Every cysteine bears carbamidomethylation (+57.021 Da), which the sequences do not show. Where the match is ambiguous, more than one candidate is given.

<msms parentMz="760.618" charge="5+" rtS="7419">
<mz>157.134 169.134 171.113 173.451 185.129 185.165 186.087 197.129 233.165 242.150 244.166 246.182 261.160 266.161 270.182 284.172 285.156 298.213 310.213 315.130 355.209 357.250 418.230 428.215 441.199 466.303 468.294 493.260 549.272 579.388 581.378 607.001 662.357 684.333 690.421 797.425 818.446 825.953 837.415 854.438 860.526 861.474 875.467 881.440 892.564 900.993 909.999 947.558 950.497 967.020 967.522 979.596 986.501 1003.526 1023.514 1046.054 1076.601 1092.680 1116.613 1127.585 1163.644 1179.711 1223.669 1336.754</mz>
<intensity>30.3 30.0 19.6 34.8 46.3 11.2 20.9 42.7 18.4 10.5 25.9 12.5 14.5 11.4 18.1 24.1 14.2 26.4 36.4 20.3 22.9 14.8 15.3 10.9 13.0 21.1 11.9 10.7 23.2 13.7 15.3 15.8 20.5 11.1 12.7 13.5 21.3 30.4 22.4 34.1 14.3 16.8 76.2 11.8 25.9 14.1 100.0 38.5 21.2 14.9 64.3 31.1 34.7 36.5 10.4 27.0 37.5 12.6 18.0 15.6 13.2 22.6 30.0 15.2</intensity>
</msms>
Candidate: NAELQQLGIPVIVGIYGTNPAGGGYHSISPTILIAHK
Confidence in the match: almost certain, 99%
Calculated monoisotopic mass: 3798.0468 Da; Explained intensity: 61%; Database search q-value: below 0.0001; Neutral mass: 3798.054 Da
Ion assignments:
  157.134 int IA-CO
  169.134 int PV-CO
  171.113 int LG
  185.129 int IA
  186.087 b2
  197.129 int PV
  242.150 int LQ
  266.161 y2-H2O
  270.182 int IVG
  284.172 y2
  298.213 int LIA
  310.213 int IPV
  315.130 b3
  355.209 y3
  428.215 b4
  466.303 int PVIVG
  468.294 y4
  579.388 int PVIVGI
  581.378 y5
  607.001 y18+++
  684.333 b6
  825.953 y16++
  837.415 b8-NH3
  854.438 b8
  861.474 y17++
  892.564 y8
  900.993 y18-H2O++
  909.999 y18++
  950.497 b9-NH3
  967.020 y19++
  967.522 b9
  979.596 y9
  1046.054 y21++
  1092.680 y10
  1127.585 y22++
  1163.644 b11
  1179.711 y11

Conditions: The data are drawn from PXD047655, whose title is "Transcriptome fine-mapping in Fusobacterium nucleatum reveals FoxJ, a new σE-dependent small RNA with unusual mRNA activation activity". Sample origin: Fusobacterium nucleatum subsp. nucleatum ATCC 23726. Gel band excision with in-gel trypsin digestion, or reduction/alkylation, acetone precipitation, Lys-C/trypsin digestion of total protein; nanoLC-MS/MS on Orbitrap Fusion ETD with EASY-nLC 1000; MaxQuant label-free quantification. Sample details: strain: ATCC 23726; material: cells; genome: NZ_CP028109.1. Protease for the digest: trypsin. Tandem mass spectra were obtained on Orbitrap Fusion by means of HCD fragmentation.